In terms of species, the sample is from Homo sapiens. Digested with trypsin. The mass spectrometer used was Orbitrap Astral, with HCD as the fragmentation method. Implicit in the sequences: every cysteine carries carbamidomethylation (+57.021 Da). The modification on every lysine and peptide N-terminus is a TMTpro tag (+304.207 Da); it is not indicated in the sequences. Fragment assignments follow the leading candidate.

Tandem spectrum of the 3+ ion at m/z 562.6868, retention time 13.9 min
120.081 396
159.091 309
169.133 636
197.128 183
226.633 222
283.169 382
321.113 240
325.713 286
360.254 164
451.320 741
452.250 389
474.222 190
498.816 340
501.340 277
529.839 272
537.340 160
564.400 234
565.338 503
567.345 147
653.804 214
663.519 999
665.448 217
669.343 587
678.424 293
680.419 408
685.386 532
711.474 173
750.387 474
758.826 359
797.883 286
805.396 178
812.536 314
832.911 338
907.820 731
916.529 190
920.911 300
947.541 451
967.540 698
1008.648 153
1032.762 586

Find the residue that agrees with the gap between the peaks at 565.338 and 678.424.
The spacing comes out at 113.086. That corresponds to leucine or isoleucine (L/I), residue mass 113.084.

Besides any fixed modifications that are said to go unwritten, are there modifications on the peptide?
Yes, the peptide bears oxidation on M1.

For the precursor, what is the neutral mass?
1685.039 Da, where the mass equals 3 times (m/z − 1.00728).

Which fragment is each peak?
| m/z | ion |
|---|---|
| 451.32 | y1 |
| 564.40 | y2 |
| 665.45 | y3 |
| 812.54 | y4 |
| 1008.65 | y6 |
| 452.25 | b1 |
| 565.34 | b2 |
| 678.42 | b3 |
| 501.34 | b2-CH4SO |
| 711.47 | b4-CH4SO |
| 537.34 | a2 |
| 120.08 | imm(F) |

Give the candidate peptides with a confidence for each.
M(ox)LLPVFTLK - 99%